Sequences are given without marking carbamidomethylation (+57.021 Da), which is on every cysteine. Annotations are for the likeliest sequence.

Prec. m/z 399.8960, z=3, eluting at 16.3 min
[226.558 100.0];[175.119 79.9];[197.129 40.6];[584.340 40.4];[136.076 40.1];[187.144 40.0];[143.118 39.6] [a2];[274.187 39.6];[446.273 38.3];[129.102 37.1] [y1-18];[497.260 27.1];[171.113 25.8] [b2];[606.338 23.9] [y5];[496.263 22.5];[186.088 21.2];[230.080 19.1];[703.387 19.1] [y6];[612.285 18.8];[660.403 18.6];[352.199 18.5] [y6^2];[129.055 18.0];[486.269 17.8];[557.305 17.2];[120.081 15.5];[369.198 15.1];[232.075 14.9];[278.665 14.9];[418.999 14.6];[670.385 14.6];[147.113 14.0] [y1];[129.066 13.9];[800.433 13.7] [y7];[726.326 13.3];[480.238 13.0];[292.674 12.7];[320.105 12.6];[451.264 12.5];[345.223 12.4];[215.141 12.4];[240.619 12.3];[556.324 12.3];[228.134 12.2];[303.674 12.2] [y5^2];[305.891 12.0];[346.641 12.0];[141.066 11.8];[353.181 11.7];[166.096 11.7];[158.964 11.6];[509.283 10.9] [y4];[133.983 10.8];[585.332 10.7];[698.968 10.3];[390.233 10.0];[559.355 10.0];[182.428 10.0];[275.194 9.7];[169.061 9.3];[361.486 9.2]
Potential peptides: {"AVLNPPPPQHK": "highly likely"}
Elemental formula: C55H88N16O14; Precursor mass error: -0.4 ppm; Explained intensity: 18%; Backbone bonds with an ion: 6 of 10; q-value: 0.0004; Measured neutral mass: 1196.666 Da

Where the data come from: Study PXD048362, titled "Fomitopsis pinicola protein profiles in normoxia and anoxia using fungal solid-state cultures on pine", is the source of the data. Organism of origin: Fomitopsis pinicola. Proteolysis was carried out with trypsin. Instrument: Orbitrap Exploris 480.